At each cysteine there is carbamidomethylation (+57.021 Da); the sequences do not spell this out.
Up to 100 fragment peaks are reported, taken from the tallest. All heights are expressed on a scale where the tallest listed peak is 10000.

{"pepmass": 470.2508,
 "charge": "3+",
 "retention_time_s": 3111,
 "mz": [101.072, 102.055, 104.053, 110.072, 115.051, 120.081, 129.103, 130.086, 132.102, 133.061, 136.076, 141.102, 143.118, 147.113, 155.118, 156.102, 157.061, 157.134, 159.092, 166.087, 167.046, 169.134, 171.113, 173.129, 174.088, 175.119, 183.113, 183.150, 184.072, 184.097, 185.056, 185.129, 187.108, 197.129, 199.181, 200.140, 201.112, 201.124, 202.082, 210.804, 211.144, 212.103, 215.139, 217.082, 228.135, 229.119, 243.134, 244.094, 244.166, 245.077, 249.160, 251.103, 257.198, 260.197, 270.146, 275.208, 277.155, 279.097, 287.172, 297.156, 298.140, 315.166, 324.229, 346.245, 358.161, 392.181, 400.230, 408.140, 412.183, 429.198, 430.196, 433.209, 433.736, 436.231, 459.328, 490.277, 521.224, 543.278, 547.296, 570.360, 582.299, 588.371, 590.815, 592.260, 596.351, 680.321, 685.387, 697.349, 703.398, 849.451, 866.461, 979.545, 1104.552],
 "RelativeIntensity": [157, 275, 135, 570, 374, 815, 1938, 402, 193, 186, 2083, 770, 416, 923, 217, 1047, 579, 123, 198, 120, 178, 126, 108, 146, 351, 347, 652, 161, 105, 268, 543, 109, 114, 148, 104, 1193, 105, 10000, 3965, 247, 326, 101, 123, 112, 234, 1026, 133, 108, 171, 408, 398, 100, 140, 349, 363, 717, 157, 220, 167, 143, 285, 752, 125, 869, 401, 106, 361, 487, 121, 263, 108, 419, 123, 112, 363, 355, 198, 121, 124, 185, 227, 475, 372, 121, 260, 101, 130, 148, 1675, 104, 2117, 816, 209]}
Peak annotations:
m/z 147.113: y1
m/z 275.208: y2
m/z 346.245: y3
m/z 459.328: y4
m/z 588.371: y5
m/z 703.398: y6
m/z 866.461: y7
m/z 433.736: y7++
m/z 979.545: y8
m/z 490.277: y8++
m/z 547.296: y9++
m/z 590.815: y10++
m/z 229.119: b2
m/z 430.196: b4
m/z 543.278: b5
m/z 129.103: y1-H2O
m/z 130.086: y1-NH3
m/z 257.198: y2-H2O
m/z 570.360: y5-H2O
m/z 685.387: y6-H2O
m/z 582.299: y10-NH3++
m/z 298.140: b3-H2O
m/z 412.183: b4-H2O
m/z 201.124: a2
m/z 157.134: int IA-CO
m/z 174.088: int SN-CO
m/z 184.072: int SN-H2O
m/z 185.129: int IA
m/z 200.140: int AK
m/z 202.082: int SN
m/z 215.139: int EI-CO
m/z 217.082: int DE-CO
m/z 228.135: int NL
m/z 243.134: int EI
m/z 245.077: int DE
m/z 249.160: int LY-CO
m/z 251.103: int YD-CO
m/z 277.155: int LY
m/z 279.097: int YD
m/z 297.156: int ISN-H2O
m/z 315.166: int ISN
m/z 358.161: int DEI
m/z 392.181: int LYD
m/z 408.140: int YDE
m/z 429.198: int DEIA
m/z 521.224: int LYDE
m/z 102.055: Imm-E
m/z 136.076: Imm-Y
Top hit: DISNLYDEIAKK - high, 99%
Modifications: none | Elemental formula: C62H101N15O22 | Calculated mass: 1407.7246 Da | Backbone bonds with an ion: 10 of 11 | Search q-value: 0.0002 | Protein: Talin-2-like (LOC116304195, A0A6P8IU60) | Residues: 1915-1926 | Order taken from the database: D1-I2

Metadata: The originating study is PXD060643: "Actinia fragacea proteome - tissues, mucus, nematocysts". The sample was obtained from Actinia fragacea. Recorded for this sample: extract: SDT buffer protein extract, trypsin digest. Digestion protease: trypsin. The mass spectrometer used was Q Exactive HF, with HCD as the fragmentation method.